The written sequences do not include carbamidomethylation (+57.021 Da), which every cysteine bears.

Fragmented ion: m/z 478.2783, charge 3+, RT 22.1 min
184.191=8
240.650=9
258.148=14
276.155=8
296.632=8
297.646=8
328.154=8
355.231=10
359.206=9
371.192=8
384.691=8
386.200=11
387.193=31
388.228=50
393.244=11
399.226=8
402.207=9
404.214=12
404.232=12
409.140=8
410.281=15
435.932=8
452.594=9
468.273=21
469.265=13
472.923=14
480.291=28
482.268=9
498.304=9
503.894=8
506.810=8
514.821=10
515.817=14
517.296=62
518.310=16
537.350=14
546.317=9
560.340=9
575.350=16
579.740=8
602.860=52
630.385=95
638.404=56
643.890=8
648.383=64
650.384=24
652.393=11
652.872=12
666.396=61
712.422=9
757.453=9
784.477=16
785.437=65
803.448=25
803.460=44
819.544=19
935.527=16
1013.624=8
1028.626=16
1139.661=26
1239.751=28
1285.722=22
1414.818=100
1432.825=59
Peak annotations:
  276.155 y2 +EK
  404.214 y3 +Q
  517.296 y4 +L
  630.385 y5 +I
  935.527 y8 +PAH
  468.273 y8²⁺
  546.317 y9²⁺ +R
  602.860 y10²⁺ +I
  652.393 y11²⁺ +V
  498.304 b4
  666.396 b6 +PA
  803.448 b7 +H
  258.148 y2-H2O
  386.200 y3-H2O
  387.193 y3-NH3
  643.890 y11-NH3²⁺
  480.291 b4-H2O
  240.650 b4-H2O²⁺
  648.383 b6-H2O
  785.437 b7-H2O
  506.810 b9-NH3²⁺
  1139.661 b10-H2O
  1432.825 prec
  355.231 ILQ internal
  371.192 LQE internal
Putative IDs:
1) EVIRPAHILQEK - 0.99
Modifications: none | Molecular formula: C64H109N19O18 | Theoretical neutral mass: 1431.8198 Da | Mass error: -4.7 ppm | Bonds covered: 9 of 11 | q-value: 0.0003 | Source protein: Eukaryotic translation initiation factor 3 subunit A (Eif3a, P23116) | Protein's organism: Mus musculus | Termini: one end was not made by the enzyme

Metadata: The sample was obtained from Mus musculus. Conditions of this sample: material: bone marrow myeloma cells; treatment: immunoprecipitation with anti-YBX1 antibody; extract: YBX1 immunoprecipitate, in-gel trypsin digest. The peptides come from proteins digested with trypsin. For these measurements the instrument was Q Exactive HF and fragmentation was done by CID.